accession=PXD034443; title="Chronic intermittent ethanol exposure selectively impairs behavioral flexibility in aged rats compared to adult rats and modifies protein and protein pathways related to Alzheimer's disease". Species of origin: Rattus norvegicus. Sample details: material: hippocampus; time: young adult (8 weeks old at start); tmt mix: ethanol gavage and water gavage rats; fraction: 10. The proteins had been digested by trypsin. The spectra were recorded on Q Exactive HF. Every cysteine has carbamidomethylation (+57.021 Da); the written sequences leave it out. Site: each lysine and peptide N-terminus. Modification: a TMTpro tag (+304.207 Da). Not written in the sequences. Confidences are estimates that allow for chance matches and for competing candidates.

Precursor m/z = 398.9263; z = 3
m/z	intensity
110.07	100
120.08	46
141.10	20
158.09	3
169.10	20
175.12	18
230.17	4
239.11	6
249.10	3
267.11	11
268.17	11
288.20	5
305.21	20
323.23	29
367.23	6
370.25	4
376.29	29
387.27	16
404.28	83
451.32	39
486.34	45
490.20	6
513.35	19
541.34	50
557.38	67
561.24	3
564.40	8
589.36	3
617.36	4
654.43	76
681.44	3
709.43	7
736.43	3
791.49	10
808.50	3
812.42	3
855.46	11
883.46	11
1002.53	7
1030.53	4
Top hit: VHPAVVIR
Probability correct: 99%
Other candidates: nothing close
Chemical formula: C49[13C]7H96N14[15N]2O12
Error: +0.1 ppm
Explained intensity: 75%
Cleavages seen: 7 of 7
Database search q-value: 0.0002
Marked peaks: 110.07 (immonium H), 141.10 (PA-CO internal), 158.09 (y1-NH3), 169.10 (PA internal), 175.12 (y1), 268.17 (PAV internal), 288.20 (y2), 305.21 (tag ion), 367.23 (PAVV internal), 370.25 (y3-NH3), 376.29 (a1), 387.27 (y3), 404.28 (b1), 486.34 (y4), 513.35 (a2), 541.34 (b2), 557.38 (y5), 654.43 (y6), 681.44 (a4), 709.43 (b4), 791.49 (y7), 808.50 (b5)